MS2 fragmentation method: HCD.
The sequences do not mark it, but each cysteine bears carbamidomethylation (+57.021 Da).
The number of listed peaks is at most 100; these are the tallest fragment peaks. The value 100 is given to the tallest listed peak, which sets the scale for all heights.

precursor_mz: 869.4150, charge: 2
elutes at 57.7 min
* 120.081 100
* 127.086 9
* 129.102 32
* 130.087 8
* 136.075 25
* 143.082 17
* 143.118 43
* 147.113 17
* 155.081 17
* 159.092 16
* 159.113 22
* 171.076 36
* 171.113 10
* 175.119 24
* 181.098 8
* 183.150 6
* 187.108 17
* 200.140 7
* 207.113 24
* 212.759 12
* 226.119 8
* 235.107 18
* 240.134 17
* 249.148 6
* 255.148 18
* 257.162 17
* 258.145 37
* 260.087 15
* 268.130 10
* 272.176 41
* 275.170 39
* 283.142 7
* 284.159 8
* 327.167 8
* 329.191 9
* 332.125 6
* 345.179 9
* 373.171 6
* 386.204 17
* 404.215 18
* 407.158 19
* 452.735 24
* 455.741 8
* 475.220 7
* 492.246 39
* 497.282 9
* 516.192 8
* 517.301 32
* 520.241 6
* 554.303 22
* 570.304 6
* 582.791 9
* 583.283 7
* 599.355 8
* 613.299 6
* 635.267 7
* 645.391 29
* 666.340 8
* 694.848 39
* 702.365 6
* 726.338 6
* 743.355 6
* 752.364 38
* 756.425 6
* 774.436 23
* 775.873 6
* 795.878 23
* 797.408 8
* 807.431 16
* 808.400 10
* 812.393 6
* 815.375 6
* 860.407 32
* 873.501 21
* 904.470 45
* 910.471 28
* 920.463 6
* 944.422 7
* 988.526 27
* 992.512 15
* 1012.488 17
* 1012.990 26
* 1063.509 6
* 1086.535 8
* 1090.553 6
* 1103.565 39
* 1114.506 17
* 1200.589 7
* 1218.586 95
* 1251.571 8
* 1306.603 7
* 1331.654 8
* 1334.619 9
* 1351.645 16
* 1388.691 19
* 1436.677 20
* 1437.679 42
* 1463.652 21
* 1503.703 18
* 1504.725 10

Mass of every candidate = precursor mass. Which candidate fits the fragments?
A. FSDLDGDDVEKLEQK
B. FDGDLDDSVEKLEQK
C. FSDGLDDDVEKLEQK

Final answer: C, FSDGLDDDVEKLEQK.

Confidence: near certain, 99%
Annotated peaks: 120.081: Imm-F, 129.102: y1-H2O, 130.087: y1-NH3, 143.118: internal GL-CO, 147.113: y1, 171.113: internal GL, 207.113: a2, 235.107: b2, 257.162: y2-H2O, 258.145: y2-NH3, 260.087: internal SDG, 275.170: y2, 332.125: b3-H2O, 373.171: internal SDGL, 386.204: y3-H2O, 404.215: y3, 407.158: b4, 492.246: a5, 517.301: y4, 520.241: b5, 635.267: b6, 645.391: y5, 666.340: y11^2, 694.848: y12^2, 743.355: y13-H2O^2, 752.364: y13^2, 756.425: y6-H2O, 774.436: y6, 795.878: y14^2, 860.407: prec-H2O^2, 873.501: y7, 988.526: y8, 1086.535: y9-NH3, 1103.565: y9, 1200.589: y10-H2O, 1218.586: y10, 1331.654: y11, 1334.619: b12, 1388.691: y12, 1463.652: b13, 1503.703: y13